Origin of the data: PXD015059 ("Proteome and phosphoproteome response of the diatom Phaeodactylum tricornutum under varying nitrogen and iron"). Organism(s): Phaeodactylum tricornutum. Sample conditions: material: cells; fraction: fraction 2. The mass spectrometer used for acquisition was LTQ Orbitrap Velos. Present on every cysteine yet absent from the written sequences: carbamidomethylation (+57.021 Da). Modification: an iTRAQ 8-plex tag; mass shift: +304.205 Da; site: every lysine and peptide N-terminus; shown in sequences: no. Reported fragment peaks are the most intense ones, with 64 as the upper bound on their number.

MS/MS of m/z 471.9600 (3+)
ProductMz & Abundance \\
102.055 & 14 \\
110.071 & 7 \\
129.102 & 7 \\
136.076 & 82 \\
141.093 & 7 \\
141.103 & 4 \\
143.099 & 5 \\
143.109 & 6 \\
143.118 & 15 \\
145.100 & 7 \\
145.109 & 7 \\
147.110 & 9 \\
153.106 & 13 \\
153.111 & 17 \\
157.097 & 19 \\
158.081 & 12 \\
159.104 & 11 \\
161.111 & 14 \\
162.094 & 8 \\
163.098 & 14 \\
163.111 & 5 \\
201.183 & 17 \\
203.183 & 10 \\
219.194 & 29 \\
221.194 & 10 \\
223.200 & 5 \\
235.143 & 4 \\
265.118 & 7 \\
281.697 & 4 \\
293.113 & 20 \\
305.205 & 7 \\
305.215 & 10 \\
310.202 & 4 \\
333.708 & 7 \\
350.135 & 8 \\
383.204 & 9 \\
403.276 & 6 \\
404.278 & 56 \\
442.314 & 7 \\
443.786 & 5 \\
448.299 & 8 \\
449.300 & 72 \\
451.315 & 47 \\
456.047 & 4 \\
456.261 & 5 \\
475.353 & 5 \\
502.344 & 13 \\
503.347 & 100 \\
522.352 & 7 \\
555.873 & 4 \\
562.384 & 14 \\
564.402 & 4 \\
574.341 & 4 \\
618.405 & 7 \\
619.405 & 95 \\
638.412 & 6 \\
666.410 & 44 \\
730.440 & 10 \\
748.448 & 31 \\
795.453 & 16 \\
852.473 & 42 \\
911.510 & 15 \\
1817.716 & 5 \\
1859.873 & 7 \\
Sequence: VVYEPAK
Match confidence: confident
Monoisotopic mass: 1412.8489 Da | Error: +6.6 ppm | Matched intensity: 54% | Bond coverage: 6 of 6 | Observed mass: 1412.858 Da
Identified fragments: y1 (451.32), y2 (522.35), y3 (619.41), y3++ (310.20), y4 (748.45), y5 (911.51), y5++ (456.26), b1 (404.28), b2 (503.35), b3 (666.41), b4 (795.45), y4-H2O (730.44), a2 (475.35), a3 (638.41), internal YE-CO (265.12), internal YE (293.11), imm(E) (102.06), imm(Y) (136.08), intact tag (305.22)